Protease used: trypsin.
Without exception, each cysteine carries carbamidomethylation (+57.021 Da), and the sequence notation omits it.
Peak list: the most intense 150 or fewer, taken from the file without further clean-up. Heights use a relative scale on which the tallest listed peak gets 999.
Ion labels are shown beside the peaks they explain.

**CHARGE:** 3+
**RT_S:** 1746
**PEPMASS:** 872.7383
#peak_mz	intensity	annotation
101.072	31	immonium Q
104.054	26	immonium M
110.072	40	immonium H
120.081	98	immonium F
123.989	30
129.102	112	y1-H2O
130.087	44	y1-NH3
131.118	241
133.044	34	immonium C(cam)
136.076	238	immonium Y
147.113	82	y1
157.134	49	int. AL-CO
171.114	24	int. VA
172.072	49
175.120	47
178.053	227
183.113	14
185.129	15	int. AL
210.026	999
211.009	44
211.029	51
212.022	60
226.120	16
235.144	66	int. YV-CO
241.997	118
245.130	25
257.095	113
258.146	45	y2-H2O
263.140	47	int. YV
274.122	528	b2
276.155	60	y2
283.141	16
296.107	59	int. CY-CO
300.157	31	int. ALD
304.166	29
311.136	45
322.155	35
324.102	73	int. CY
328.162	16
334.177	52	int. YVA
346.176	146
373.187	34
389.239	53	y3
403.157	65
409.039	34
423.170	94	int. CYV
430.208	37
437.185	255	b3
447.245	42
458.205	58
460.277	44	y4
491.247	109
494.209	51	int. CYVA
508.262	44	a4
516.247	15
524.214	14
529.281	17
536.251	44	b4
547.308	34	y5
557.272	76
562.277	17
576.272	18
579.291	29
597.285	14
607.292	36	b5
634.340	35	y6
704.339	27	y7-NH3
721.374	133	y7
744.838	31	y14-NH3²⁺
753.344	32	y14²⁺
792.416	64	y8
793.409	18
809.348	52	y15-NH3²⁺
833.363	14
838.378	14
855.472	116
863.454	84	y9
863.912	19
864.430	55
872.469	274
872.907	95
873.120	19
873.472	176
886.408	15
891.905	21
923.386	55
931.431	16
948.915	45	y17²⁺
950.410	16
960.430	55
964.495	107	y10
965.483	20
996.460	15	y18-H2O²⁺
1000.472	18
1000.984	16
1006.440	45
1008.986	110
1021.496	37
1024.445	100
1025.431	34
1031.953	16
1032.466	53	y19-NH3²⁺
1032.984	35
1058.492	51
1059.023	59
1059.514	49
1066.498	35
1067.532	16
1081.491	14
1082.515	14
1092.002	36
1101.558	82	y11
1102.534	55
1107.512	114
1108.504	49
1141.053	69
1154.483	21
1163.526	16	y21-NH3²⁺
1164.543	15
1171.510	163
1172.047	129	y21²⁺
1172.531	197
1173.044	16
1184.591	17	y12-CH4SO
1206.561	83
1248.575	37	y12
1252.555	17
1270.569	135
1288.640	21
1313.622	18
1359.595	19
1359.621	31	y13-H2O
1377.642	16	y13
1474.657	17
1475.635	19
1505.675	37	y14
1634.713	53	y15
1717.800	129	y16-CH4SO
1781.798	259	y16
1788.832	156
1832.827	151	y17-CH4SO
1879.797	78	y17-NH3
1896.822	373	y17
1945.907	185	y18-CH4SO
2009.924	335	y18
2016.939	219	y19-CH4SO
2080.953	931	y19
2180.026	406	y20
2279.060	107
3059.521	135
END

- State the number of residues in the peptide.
  23 residues long.

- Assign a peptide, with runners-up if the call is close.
  LCYVALDFEQEM[Oxidation]HTAASSSALEK
Est. probability: 99%
Lower-ranked matches: -

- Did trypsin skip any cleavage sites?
  Zero missed sites.

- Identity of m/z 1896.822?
  You are looking at y17 at m/z 1896.822, which corresponds to the last 17 residues (DFEQEMHTAASSSALEK), charge 1+.

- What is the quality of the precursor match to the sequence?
  The theoretical m/z is 872.7367, which gives an error of +1.8 ppm.